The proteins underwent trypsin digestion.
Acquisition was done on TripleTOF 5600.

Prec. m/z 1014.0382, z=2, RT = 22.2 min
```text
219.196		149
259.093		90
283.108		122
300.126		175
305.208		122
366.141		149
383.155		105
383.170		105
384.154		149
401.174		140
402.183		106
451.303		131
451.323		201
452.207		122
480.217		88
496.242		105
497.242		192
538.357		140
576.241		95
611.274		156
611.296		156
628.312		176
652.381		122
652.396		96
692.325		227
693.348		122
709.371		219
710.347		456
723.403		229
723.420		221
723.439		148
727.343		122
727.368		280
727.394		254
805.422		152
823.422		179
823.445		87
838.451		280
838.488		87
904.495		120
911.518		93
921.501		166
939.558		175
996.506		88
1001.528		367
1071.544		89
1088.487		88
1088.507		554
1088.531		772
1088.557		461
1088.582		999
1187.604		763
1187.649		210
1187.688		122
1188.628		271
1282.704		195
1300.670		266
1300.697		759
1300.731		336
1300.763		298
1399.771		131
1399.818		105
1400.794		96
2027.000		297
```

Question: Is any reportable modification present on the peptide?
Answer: Yes, namely an iTRAQ 8-plex tag on K16.

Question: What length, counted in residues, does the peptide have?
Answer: 16 residues in total.

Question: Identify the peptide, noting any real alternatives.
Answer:
  NGQTLNVLVSYDANSK[+304.2054] (0.99)

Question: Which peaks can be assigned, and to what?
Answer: 283.108 -> b3-NH3+, 300.126 -> b3+, 383.170 -> b4-H2O+, 384.154 -> b4-NH3+, 401.174 -> b4+, 451.323 -> y1+, 496.242 -> b5-H2O+, 497.242 -> b5-NH3+, 538.357 -> y2+, 611.274 -> b6-NH3+, 628.312 -> b6+, 652.396 -> y3+, 709.371 -> b7-H2O+, 710.347 -> b7-NH3+, 723.439 -> y4+, 727.368 -> b7+, 823.422 -> b8-NH3+, 838.451 -> y5+, 921.501 -> b9-H2O+, 1001.528 -> y6+, 1071.544 -> y7-NH3+, 1088.557 -> y7+, 1187.604 -> y8+, 1282.704 -> y9-H2O+, 1300.697 -> y9+, 1399.771 -> y10+

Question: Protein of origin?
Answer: Alpha-methyl-mannoside-specific lectin (Q70DJ5), residues 194 to 209; it is shared, with other genes numbering 5.

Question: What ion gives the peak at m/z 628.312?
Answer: m/z 628.312 is b6+: the first 6 residues (NGQTLN), charge 1+.

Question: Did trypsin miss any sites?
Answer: None present.